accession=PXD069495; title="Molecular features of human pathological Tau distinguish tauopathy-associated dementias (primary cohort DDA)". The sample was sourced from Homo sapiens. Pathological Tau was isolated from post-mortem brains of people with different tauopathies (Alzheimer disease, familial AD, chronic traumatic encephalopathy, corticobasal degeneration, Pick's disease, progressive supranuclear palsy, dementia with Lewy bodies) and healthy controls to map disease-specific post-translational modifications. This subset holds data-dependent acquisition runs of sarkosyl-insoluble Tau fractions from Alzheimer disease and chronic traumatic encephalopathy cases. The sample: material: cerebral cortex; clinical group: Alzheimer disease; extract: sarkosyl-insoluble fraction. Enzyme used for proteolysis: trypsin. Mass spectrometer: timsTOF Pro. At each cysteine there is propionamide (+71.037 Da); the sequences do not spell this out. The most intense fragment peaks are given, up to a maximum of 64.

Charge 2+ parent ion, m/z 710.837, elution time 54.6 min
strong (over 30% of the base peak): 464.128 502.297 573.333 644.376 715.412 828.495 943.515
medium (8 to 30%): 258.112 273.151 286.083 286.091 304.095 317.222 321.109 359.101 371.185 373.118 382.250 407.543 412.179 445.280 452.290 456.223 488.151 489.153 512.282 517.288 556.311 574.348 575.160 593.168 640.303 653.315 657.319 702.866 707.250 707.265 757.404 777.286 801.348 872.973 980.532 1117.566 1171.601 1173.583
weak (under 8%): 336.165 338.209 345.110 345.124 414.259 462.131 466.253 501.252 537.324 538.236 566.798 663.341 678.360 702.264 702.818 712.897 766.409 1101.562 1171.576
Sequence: [Acetyl]-SCCDLAAAGQLGK (0.99)
Formula: C57H97N17O21S2; Share of listed intensity explained: 56%; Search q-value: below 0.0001; Species: Homo sapiens; Neutral mass: 1419.659 Da
Peak labels:
- y3, 317.22
- y4, 445.28
- y5, 502.30
- y6, 573.33
- y7, 644.38
- y8, 715.41
- y9, 828.50
- y10, 943.52
- y11, 1117.57
- b2, 304.10
- b4, 593.17
- b6, 777.29
- y6-17, 556.31
- b2-18, 286.08
- b4-18, 575.16
- int(CCD), 464.13